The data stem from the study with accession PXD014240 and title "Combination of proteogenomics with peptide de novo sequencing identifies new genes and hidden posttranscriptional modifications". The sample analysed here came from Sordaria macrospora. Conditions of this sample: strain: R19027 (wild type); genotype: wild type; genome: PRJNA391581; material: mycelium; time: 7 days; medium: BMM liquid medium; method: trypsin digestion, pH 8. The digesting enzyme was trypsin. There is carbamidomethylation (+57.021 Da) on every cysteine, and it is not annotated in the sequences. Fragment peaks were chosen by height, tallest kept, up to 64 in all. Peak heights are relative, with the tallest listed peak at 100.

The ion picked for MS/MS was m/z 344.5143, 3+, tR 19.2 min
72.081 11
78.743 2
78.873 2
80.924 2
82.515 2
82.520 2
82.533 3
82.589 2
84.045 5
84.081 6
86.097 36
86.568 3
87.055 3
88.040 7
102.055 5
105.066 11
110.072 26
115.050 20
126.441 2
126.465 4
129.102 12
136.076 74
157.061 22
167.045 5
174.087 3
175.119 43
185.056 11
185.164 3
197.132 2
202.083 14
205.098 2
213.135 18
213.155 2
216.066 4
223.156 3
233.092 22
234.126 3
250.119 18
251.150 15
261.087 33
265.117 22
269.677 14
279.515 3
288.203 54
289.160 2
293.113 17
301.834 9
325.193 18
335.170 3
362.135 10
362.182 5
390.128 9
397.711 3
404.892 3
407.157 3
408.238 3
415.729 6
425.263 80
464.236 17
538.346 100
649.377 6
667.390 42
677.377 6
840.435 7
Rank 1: SNYELHIR (confidence 0.99)
Precursor mass error: +1.4 ppm
Matched intensity: 71%
Bonds covered: 6 of 7
Protein: Aspartate--tRNA ligase, cytoplasmic (SMACR_00193, A0A8S9A0Y6)
Location: 190-197
Observed mass: 1030.521 Da
Termini: one end was not made by the enzyme
Assignments: 175.119 [y1]; 288.203 [y2]; 425.263 [y3]; 213.135 [y3^2]; 538.346 [y4]; 269.677 [y4^2]; 667.390 [y5]; 415.729 [y6^2]; 202.083 [b2]; 408.238 [y3-17]; 649.377 [y5-18]; 325.193 [y5-18^2]; 464.236 [y7-17^2]; 185.056 [b2-17]; 174.087 [a2]; 223.156 [int(LH-28)]; 251.150 [int(LH)]; 265.117 [int(YE-28)]; 293.113 [int(YE)]; 407.157 [int(NYE)]; 84.045 [Imm-E-18]; 86.097 [Imm-L/I]; 87.055 [Imm-N]; 102.055 [Imm-E]; 110.072 [Imm-H]; 136.076 [Imm-Y]